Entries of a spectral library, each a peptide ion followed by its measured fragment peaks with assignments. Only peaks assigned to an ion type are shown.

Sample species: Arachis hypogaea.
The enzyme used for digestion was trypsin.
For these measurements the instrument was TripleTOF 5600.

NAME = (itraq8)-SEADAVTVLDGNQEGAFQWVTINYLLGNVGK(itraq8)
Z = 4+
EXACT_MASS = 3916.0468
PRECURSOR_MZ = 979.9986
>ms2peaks
1495.880 (22) (y11)
1287.675 (19) (b10-H2O)
1281.737 (14) (y9)
1190.673 (36) (b9)
1077.591 (69) (b8)
1059.575 (27) (b8-H2O)
1004.630 (16) (y7)
960.487 (38) (b7-H2O)
891.546 (20) (y6)
877.466 (73) (b6)
859.440 (15) (b6-H2O)
778.484 (78) (y5)
778.375 (89) (b5)
760.378 (13) (b5-H2O)
721.459 (29) (y4)
707.354 (100) (b4)
607.398 (17) (y3)
592.333 (25) (b3)
521.283 (41) (b2)
508.348 (61) (y2)
492.246 (17) (internal TINY)
462.216 (16) (internal FQW)
451.310 (18) (y1)
159.090 (23) (Imm-W)
Probability correct: 99%

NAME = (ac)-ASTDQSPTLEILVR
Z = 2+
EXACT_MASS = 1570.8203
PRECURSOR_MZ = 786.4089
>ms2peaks
1571.829 (10) (prec)
1270.678 (10) (y11)
1155.679 (11) (y10)
1027.626 (32) (y9)
940.585 (100) (y8)
632.246 (9) (b6)
500.359 (19) (y4)
417.164 (6) (b4)
399.149 (10) (b4-H2O)
387.275 (9) (y3)
345.139 (7) (internal TDQ)
284.122 (11) (b3-H2O)
274.187 (7) (y2)
175.119 (15) (y1)
Probability correct: 99%